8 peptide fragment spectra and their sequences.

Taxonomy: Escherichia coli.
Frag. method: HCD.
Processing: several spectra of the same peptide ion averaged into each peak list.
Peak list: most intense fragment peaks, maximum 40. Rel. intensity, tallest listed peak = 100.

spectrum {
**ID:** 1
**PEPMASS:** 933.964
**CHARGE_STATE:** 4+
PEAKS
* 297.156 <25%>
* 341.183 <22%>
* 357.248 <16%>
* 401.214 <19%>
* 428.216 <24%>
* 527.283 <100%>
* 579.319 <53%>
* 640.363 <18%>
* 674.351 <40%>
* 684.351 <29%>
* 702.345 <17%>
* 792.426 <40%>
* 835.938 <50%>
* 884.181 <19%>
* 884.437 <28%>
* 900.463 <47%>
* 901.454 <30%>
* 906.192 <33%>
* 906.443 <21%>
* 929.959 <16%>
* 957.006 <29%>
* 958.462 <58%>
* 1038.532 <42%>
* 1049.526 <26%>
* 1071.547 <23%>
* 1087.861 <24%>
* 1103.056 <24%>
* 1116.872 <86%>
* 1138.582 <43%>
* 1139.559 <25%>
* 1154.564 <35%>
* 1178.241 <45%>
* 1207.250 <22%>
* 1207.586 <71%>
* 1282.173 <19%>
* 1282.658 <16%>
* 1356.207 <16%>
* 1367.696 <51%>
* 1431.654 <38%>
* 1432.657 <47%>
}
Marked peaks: 579.319: y9 2+, 792.426: y13 2+, 835.938: y14 2+, 900.463: y15 2+, 957.006: y16 2+, 1038.532: y17 2+, 1103.056: y18 2+, 1138.582: y19 2+, 1049.526: y27 3+, 1087.861: y28 3+, 1116.872: y29 3+, 1154.564: y30 3+, 1178.241: y31 3+, 1207.250: y32 3+, 958.462: b18-H2O 2+, 1207.586: y32 3+ isotope
Match: ISALSDNGEHFSAKAEYLESPTIDEREQEVLVR [fairly high]
Intensity explained: 50%
Species: Escherichia coli

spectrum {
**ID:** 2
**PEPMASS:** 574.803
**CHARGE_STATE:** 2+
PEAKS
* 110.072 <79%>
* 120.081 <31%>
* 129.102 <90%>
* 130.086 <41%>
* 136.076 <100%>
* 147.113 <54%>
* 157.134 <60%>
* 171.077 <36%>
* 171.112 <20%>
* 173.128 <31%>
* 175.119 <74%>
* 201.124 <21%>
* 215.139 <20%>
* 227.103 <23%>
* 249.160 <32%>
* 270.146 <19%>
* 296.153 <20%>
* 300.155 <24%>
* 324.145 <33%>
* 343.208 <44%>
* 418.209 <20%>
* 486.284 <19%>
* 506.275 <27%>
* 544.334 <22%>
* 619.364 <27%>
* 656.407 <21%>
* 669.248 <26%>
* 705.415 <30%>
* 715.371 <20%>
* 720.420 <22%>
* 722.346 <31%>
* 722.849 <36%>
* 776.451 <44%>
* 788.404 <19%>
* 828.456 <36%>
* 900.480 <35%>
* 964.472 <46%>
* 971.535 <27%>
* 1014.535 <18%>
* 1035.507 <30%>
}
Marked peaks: 175.119: y1, 506.275: y4, 619.364: y5, 720.420: y6, 964.472: y8, 1035.507: y9, 300.155: b3, 418.209: y3-NH3, 656.407: y6-CH4SO, 900.480: y8-CH4SO, 157.134: a2
Match: IADETLALM(ox)R [high]
Intensity explained: 27%
Species: Escherichia coli

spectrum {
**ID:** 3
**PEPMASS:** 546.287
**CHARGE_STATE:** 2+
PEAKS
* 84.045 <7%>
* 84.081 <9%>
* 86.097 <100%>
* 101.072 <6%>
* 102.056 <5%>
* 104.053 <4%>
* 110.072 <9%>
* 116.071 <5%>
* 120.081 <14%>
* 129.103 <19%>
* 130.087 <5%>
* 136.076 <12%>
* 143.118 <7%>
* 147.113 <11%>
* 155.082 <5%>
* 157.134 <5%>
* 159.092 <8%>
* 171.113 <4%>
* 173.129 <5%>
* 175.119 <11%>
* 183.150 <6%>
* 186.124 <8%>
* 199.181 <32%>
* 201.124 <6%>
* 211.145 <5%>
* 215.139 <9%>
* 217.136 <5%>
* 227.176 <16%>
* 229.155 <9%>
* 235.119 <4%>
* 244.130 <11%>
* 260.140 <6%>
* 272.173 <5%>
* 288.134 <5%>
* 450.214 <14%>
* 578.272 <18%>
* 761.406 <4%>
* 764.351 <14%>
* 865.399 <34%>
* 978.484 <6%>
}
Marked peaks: 175.119: y1, 450.214: y4, 578.272: y5, 764.351: y6, 865.399: y7, 978.484: y8, 227.176: b2, 199.181: a2, 215.139: internal LT, 260.140: internal TW-CO, 288.134: internal TW, 84.045: immonium Q-NH3, 86.097: immonium L/I, 101.072: immonium Q, 104.053: immonium M, 159.092: immonium W
Match: ILTWQGMSR [high]
Intensity explained: 62%
Species: Escherichia coli

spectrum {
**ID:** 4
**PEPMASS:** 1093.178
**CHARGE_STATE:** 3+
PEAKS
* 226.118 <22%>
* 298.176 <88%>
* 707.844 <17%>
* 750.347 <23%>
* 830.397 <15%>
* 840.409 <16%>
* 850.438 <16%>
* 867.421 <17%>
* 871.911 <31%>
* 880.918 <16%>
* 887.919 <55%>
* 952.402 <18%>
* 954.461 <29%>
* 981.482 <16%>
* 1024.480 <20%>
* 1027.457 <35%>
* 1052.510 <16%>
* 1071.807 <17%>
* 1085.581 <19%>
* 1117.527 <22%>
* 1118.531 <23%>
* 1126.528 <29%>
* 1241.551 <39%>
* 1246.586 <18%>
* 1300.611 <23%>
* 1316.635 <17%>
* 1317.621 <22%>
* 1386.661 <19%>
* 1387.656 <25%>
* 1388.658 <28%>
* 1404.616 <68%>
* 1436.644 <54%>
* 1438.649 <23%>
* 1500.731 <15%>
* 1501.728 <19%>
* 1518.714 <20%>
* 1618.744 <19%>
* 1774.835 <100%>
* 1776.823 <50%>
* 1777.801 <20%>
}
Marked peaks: 867.421: y6, 1027.457: y7, 1126.528: y8, 1241.551: y9, 1404.616: y10, 1618.744: y12, 1776.823: y14, 850.438: b8, 981.482: b9, 1052.510: b10, 707.844: b13 2+, 1501.728: b14, 830.397: b16 2+, 880.918: b17 2+, 750.347: y11-H2O 2+, 1387.656: y24-H2O 2+, 226.118: b2-H2O, 871.911: b17-H2O 2+, 1117.527: b21-NH3 2+, 1777.801: y14 isotope
Match: KDLELGGHMASFQSSATIYDVC(cam)FNHFFR [fairly high]
Intensity explained: 45%
Species: Escherichia coli

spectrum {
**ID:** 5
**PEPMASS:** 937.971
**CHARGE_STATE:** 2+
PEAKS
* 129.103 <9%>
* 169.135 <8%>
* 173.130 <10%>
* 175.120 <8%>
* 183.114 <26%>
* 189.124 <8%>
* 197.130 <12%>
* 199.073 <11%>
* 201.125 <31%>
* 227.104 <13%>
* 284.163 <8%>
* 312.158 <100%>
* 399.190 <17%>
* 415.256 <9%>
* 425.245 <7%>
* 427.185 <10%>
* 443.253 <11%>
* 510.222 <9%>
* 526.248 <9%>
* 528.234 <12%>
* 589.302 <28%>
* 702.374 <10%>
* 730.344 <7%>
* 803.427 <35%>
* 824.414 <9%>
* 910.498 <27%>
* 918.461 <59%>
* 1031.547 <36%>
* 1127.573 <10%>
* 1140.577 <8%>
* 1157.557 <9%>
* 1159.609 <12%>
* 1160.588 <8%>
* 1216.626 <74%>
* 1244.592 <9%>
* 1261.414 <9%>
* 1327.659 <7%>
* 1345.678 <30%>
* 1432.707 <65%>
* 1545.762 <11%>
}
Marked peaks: 189.124: y2, 589.302: y5, 702.374: y6, 803.427: y7, 918.461: y8, 1031.547: y9, 1159.609: y10, 1216.626: y11, 1345.678: y12, 1432.707: y13, 201.125: b2, 443.253: b4, 1327.659: y12-H2O, 183.114: b2-H2O, 312.158: b3-H2O, 425.245: b4-H2O, 173.130: a2, 415.256: a4
Match: ISELSEGQIDTLRDEVA [high]
Intensity explained: 71%
Species: Escherichia coli

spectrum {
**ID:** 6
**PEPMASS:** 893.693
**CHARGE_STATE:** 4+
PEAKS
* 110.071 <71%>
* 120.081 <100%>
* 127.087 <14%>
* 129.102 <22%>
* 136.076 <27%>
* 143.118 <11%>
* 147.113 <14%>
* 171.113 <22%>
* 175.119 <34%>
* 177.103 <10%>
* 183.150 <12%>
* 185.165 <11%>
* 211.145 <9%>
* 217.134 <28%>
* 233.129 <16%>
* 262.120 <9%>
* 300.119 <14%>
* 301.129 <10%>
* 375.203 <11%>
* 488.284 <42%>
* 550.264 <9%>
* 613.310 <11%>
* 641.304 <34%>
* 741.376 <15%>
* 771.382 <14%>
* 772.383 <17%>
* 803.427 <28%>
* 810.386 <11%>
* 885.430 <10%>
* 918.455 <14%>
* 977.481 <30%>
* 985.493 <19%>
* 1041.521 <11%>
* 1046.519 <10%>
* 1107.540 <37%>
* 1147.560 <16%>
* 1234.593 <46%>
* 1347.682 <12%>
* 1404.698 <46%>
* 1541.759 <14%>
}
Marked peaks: 175.119: y1, 488.284: y4, 803.427: y7, 918.455: y8, 1046.519: y9, 1147.560: y10, 1234.593: y11, 1347.682: y12, 1404.698: y13, 1541.759: y14, 771.382: y14 2+, 885.430: y16 2+, 977.481: y18 2+, 1107.540: y20 2+, 171.113: b2, 375.203: b4, 143.118: a2, 262.120: internal GFG, 300.119: internal PSD, 301.129: internal YH, 550.264: internal PSDLH, 641.304: internal PGSVYH, 110.071: immonium H, 120.081: immonium F, 136.076: immonium Y
Match: IGFGPFPGSVYHVPYPSDLHGISTQDSLDAIER [fairly high]
Intensity explained: 75%
Species: Escherichia coli

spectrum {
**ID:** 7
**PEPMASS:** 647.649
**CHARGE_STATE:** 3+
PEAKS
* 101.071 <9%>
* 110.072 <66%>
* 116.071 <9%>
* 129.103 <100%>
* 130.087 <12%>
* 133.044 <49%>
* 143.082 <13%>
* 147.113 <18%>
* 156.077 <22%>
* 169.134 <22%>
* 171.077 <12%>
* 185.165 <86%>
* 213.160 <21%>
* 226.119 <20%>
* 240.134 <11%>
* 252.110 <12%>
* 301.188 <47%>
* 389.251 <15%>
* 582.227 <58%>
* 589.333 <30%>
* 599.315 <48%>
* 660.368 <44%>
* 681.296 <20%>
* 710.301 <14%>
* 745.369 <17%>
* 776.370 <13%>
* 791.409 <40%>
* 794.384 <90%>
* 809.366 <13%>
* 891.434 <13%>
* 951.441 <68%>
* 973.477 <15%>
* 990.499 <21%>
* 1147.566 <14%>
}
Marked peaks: 147.113: y1, 389.251: y3, 589.333: y5, 660.368: y6, 791.409: y7, 951.441: y8, 1147.566: y10, 213.160: b2, 794.384: b8, 891.434: b9, 990.499: b10, 129.103: y1-H2O, 130.087: y1-NH3, 776.370: b8-H2O, 973.477: b10-NH3, 185.165: a2, 143.082: internal AA, 252.110: internal GGH, 101.071: immonium Q, 110.072: immonium H, 133.044: immonium C(cam)
Match: IVGGHSQDPVC(cam)MAAENKK [high]
Intensity explained: 71%
Species: Escherichia coli

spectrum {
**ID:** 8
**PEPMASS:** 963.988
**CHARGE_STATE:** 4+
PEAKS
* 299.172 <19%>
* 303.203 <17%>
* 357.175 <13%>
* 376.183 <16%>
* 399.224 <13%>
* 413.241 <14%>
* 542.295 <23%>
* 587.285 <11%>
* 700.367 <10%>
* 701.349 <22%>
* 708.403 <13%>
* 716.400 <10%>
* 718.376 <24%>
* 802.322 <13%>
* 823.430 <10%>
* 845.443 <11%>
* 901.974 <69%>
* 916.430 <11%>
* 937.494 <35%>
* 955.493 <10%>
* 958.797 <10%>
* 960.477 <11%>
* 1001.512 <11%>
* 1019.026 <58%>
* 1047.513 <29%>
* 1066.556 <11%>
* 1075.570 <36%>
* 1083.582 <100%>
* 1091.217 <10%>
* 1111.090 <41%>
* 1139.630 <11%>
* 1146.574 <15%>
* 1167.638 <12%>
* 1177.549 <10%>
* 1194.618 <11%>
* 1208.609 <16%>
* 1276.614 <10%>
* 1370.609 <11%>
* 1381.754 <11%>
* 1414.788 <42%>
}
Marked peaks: 303.203: y3, 901.974: y16 2+, 937.494: y17 2+, 1019.026: y18 2+, 1075.570: y19 2+, 1111.090: y20 2+, 1167.638: y21 2+, 357.175: b3, 718.376: b6, 1177.549: b10, 1276.614: b11, 1066.556: y19-H2O 2+, 587.285: b5-H2O, 700.367: b6-H2O, 701.349: b6-NH3, 916.430: b8-H2O
Match: IENTFLSEDQVDQLALYAPQATVNRIDNYEVVGK [fairly high]
Intensity explained: 47%
Species: Escherichia coli